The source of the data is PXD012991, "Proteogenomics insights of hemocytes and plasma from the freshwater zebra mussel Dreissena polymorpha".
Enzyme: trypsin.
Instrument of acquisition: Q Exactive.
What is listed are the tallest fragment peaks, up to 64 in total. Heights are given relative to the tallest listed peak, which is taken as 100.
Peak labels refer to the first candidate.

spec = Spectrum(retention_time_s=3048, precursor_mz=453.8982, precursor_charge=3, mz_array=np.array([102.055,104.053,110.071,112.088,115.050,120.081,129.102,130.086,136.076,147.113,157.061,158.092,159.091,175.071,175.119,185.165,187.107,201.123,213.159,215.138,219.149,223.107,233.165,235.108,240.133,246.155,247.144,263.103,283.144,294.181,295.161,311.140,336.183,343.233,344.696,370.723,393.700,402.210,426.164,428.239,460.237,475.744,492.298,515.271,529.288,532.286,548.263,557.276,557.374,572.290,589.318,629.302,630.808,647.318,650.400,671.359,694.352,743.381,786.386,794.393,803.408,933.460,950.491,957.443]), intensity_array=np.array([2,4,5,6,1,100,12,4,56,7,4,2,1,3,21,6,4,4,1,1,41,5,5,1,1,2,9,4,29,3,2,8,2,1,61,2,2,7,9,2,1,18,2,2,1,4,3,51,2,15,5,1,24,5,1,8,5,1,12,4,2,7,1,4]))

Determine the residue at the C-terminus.
Arginine, R.

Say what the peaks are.
112.088  imm. R-NH3
120.081  imm. F
136.076  imm. Y
158.092  y1-NH3
175.119  y1
219.149  a2
235.108  internal FD-CO
247.144  b2
263.103  internal FD
283.144  internal FY-CO
295.161  y5^2
311.140  internal FY
336.183  y6-NH3^2
344.696  y6^2
393.700  y7-NH3^2
402.210  y7^2
426.164  internal YFD
428.239  y3-NH3
475.744  y8^2
515.271  y4-NH3
557.276  b4
572.290  y5-NH3
589.318  y5
630.808  y10^2
671.359  y6-NH3
786.386  y7-NH3
803.408  y7
933.460  y8-NH3

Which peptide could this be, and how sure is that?
VFYFDVGSNRR
Posterior probability: 0.99
Close rivals: n/a

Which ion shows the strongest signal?
m/z 120.081 corresponds to imm. F, i.e. the immonium ion of phenylalanine.